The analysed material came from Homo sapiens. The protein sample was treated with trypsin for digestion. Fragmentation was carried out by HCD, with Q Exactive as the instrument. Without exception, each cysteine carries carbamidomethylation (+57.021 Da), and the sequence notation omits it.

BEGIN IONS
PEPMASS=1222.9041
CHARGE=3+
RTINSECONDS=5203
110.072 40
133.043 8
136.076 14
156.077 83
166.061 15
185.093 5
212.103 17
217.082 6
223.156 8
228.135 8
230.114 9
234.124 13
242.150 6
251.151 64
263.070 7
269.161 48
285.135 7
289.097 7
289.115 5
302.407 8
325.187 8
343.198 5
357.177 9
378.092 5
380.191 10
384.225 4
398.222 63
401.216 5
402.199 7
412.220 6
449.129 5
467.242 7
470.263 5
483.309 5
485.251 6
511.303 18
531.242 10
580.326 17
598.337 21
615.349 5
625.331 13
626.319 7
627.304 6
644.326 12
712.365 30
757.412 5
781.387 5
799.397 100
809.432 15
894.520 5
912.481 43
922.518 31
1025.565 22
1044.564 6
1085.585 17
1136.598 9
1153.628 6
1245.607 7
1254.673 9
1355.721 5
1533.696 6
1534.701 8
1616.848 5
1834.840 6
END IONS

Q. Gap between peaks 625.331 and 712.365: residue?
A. The peaks are 87.034 apart, matching serine (S) with residue mass 87.032.

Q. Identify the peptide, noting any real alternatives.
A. IHFISPNIYCCGAGTAADTDM[Oxidation]TTQLISSNLELH
Confidence in the match: secure, 99%

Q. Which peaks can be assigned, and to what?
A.
- Imm-H, 110.072
- Imm-C(cam), 133.043
- Imm-Y, 136.076
- y1, 156.077
- internal-SP, 185.093
- internal-PN, 212.103
- internal-DT, 217.082
- a2, 223.156
- internal-NI, 228.135
- internal-TQ, 230.114
- internal-QL, 242.150
- b2, 251.151
- internal-DM[Oxidation], 263.070
- y2, 269.161
- internal-HF, 285.135
- internal-CGA, 289.097
- internal-SSN, 289.115
- internal-PNI, 325.187
- internal-TQL, 343.198
- internal-NLE, 357.177
- internal-CCG, 378.092
- y3-H2O, 380.191
- b3, 398.222
- internal-ISSN, 402.199
- internal-ISPN, 412.220
- internal-CCGA, 449.129
- internal-NLEL, 470.263
- a4, 483.309
- internal-HFIS, 485.251
- b4, 511.303
- b5-H2O, 580.326
- b5, 598.337
- y5, 625.331
- y6, 712.365
- y7-H2O, 781.387
- y7, 799.397
- b7, 809.432
- a8, 894.520
- y8, 912.481
- b8, 922.518
- y9, 1025.565
- b9, 1085.585
- y10-NH3, 1136.598
- y10, 1153.628
- b10, 1245.607
- y11, 1254.673
- y12, 1355.721
- b13, 1533.696
- b13 isotope, 1534.701

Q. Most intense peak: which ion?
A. The peak at m/z 799.397 is y7: the last 7 residues (SSNLELH), charge 1+.

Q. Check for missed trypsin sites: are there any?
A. No missed cleavages.

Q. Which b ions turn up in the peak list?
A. b2, b3, b4, b5, b7, b8, b9, b10 and b13.

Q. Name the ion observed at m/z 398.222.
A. m/z 398.222 corresponds to b3, i.e. the first 3 residues (IHF), charge 1+.